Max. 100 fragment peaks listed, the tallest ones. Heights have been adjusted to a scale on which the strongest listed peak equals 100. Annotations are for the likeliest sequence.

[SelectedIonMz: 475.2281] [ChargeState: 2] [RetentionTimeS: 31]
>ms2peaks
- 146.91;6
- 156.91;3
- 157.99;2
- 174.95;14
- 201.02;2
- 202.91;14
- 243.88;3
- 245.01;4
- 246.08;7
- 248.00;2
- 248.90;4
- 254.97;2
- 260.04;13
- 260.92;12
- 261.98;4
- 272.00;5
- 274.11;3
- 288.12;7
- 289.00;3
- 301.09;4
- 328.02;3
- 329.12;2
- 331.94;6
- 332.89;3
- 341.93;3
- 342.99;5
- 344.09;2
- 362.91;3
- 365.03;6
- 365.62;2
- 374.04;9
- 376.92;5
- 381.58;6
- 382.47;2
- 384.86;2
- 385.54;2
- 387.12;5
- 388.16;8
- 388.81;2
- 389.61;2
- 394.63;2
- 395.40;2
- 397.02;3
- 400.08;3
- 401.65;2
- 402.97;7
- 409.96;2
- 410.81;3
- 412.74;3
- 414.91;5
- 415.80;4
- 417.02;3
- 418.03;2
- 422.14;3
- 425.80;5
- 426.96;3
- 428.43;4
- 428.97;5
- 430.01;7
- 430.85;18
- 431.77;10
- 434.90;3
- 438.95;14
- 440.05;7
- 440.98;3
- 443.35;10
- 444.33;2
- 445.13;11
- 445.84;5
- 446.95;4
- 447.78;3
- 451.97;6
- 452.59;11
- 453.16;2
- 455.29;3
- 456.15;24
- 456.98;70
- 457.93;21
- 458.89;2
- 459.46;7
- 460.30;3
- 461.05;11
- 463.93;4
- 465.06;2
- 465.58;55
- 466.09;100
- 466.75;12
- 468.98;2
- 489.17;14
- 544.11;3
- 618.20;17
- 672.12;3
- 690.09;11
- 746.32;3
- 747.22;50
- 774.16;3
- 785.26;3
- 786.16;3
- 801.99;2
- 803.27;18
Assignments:
- y1, 146.91
- y2, 260.04
- y3, 388.16
- y4, 489.17
- y5, 618.20
- y6, 747.22
- y6(2+), 374.04
- b2, 202.91
- b3, 331.94
- b4, 461.05
- b6, 690.09
- b7, 803.27
- b5-H2O, 544.11
- b6-H2O, 672.12
- b7-H2O, 785.26
- b7-NH3, 786.16
- a2, 174.95
- prec-H2O(2+), 466.09
Possible peptides:
  SDEETQIK | 0.99
Elemental formula: C38H64N10O18
Monoisotopic mass: 948.4400 Da
Matched intensity: 37%
Cleavages seen: 6 of 7
Protein: Apolipoprotein B-100 (APOB, P04114)
Taxon: Homo sapiens
Peptide ends: one end was not made by the enzyme

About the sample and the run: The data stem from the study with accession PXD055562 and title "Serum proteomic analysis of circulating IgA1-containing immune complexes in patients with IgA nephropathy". The analysed material came from Homo sapiens. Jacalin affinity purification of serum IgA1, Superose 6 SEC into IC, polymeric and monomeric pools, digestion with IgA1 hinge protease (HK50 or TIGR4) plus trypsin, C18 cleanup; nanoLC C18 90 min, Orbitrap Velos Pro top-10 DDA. Enzyme: trypsin. Acquired on LTQ Orbitrap Velos. Fragment m/z values are accurate only to about 0.5.